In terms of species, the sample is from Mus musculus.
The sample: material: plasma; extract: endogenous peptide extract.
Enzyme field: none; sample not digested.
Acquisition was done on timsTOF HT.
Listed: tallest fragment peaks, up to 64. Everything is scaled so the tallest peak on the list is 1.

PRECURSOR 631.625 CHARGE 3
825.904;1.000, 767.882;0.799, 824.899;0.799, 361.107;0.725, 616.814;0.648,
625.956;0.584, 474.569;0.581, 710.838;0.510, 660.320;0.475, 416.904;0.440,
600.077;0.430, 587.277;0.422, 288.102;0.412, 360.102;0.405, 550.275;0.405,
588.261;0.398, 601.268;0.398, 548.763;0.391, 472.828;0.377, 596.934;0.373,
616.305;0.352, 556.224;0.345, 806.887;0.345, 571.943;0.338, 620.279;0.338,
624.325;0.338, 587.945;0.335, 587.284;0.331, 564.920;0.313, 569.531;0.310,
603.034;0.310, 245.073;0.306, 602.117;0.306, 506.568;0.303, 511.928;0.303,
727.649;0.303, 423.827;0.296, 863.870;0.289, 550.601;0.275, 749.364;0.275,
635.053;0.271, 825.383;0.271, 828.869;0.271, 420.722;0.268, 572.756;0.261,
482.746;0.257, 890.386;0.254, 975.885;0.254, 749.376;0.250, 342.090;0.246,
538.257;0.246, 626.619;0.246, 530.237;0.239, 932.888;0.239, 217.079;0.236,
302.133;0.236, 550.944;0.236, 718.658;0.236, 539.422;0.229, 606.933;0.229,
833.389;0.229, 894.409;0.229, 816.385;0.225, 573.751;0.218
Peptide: DEDLTSHMKSGESKESL
Estimated probability: 0.90
Runners-up: none
Modified residues: none
Calculated mass: 1891.8469 Da
Bond coverage: 7 of 16
Protein match: Osteopontin (Spp1, P10923)
Location: 171-187
Protein's organism: Mus musculus
Stretches of unproven order: D1-E2, S6-M8, K9-S10, E12-L17
Ions assigned: 749.364 is y7 | 482.746 is y9^2 | 660.320 is y12^2 | 710.838 is y13^2 | 824.899 is y15^2 | 245.073 is b2 | 360.102 is b3 | 572.756 is b10^2 | 601.268 is b11^2 | 816.385 is y15-NH3^2 | 342.090 is b3-H2O | 556.224 is b5-H2O | 828.869 is b15-H2O^2 | 217.079 is a2 | 625.956 is parent-NH3^3